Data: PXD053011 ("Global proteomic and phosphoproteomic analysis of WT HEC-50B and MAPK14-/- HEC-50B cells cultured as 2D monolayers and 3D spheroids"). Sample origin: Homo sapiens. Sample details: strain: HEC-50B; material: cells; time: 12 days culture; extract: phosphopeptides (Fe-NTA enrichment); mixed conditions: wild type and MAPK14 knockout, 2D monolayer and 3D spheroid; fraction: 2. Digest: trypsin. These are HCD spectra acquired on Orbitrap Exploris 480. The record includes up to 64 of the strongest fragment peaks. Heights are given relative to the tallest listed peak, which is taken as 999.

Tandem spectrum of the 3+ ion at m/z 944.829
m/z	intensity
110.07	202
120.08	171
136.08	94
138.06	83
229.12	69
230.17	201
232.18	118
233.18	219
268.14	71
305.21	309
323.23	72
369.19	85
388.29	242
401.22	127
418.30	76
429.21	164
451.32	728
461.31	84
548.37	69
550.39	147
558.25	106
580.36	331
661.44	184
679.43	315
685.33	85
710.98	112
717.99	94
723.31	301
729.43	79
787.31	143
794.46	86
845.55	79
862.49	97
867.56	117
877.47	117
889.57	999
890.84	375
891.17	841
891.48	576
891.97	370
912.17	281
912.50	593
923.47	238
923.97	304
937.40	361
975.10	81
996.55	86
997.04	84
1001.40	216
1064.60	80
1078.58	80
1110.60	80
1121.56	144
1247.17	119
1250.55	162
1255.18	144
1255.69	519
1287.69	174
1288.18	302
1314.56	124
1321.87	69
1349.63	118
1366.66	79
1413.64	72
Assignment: (ac)-S(ph)REM(ox)QDVDLAEVK(tmtpro)PLVEK(tmtpro) (0.99)
Mods: acetylation on the N-terminus, phosphorylation on S1, oxidation on M4, a TMTpro tag on K13 and a TMTpro tag on K18 | Elemental formula: C107[13C]14H205N26[15N]4O42PS | Bonds covered: 7 of 17 | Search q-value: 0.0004
Peak identities: b(2)-98 268.14; tag ion 305.21; y(1) 451.32; y(2) 580.36; y(6)^2 661.44; y(3) 679.43; y(7)^2 710.98; b(6)-98 787.31; y(10)^2 867.56; y(5) 889.57; precursor-98^3 912.17; precursor-98^3 13C 912.50; b(13)-98^2 923.47; b(13)-98^2 13C 923.97; b(8)-98 1001.40; b(11)-98 1314.56; y(6) 1321.87; b(12)-98 1413.64